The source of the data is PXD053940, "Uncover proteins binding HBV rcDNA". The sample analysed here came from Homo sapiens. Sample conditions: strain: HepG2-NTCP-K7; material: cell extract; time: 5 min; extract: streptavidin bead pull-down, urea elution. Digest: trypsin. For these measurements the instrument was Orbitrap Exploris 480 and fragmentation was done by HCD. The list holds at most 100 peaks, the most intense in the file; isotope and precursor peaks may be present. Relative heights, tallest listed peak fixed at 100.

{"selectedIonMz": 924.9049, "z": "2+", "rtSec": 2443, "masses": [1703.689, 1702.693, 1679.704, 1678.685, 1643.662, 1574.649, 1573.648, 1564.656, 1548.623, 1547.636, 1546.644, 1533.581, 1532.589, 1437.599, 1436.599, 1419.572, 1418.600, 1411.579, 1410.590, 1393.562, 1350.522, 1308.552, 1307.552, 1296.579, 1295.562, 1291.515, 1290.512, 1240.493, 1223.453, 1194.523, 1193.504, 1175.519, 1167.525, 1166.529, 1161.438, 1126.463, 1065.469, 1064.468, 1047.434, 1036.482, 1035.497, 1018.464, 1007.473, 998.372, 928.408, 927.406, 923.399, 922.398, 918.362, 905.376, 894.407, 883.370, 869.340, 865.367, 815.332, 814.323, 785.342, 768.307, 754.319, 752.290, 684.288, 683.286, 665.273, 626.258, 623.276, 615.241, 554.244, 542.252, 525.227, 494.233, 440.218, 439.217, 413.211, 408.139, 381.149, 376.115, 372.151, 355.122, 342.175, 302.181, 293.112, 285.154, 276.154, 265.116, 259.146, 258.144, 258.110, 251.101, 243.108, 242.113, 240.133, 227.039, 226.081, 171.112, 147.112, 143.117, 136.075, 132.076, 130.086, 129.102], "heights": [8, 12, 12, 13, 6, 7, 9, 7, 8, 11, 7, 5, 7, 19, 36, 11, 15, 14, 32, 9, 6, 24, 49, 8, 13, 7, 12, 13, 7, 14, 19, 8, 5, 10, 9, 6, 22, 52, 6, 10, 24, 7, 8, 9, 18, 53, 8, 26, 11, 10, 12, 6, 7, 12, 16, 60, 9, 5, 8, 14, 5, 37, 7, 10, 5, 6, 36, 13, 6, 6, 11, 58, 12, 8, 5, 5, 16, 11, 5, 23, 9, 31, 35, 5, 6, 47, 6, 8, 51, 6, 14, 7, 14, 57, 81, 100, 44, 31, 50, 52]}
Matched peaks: 147.112 = y1 +K | 276.154 = y2 +E | 439.217 = y3 +Y | 554.244 = y4 +D | 683.286 = y5 +E | 814.323 = y6 +M | 927.406 = y7 +L | 1064.468 = y8 +H | 1193.504 = y9 +E | 1307.552 = y10 +N | 1436.599 = y11 +E | 1564.656 = y12 +Q | 1678.685 = y13 +N | 171.112 = b2 +AV | 285.154 = b3 +N | 413.211 = b4 +Q | 542.252 = b5 +E | 785.342 = b7 +NE | 922.398 = b8 +H | 1166.529 = b10 +LM | 1295.562 = b11 +E | 1410.590 = b12 +D | 1573.648 = b13 +Y | 1702.693 = b14 +E | 129.102 = y1-H2O | 130.086 = y1-NH3 | 258.144 = y2-H2O | 665.273 = y5-H2O | 1047.434 = y8-NH3 | 1290.512 = y10-NH3 | 1419.572 = y11-NH3 | 1546.644 = y12-H2O | 1547.636 = y12-NH3 | 525.227 = b5-NH3 | 768.307 = b7-NH3 | 905.376 = b8-NH3 | 1018.464 = b9-NH3 | 1393.562 = b12-NH3 | 143.117 = a2 | 894.407 = a8 | 243.108 = NQ internal | 258.110 = QE internal | 265.116 = YE-CO internal | 293.112 = YE internal | 342.175 = VNQ internal | 372.151 = NQE internal | 376.115 = MED internal | 381.149 = NEH internal | 408.139 = EDY internal | 494.233 = NEHL internal | 136.075 = Y immonium | 259.146 = y2-H2O isotope | 440.218 = y3 isotope | 684.288 = y5 isotope | 815.332 = y6 isotope | 923.399 = b8 isotope | 928.408 = y7 isotope | 1065.469 = y8 isotope | 1167.525 = b10 isotope | 1291.515 = y10-NH3 isotope | 1308.552 = y10 isotope | 1437.599 = y11 isotope | 1574.649 = b13 isotope | 1703.689 = b14 isotope
Match: AVNQENEHLMEDYEK [secure]
Mods: none
Precursor error: -2.3 ppm
Bond coverage: 13 of 14
Protein match: Alpha-actinin-4 (ACTN4, O43707)
Residues: 286-300
Taxon: Homo sapiens
Precursor neutral mass: 1847.795 Da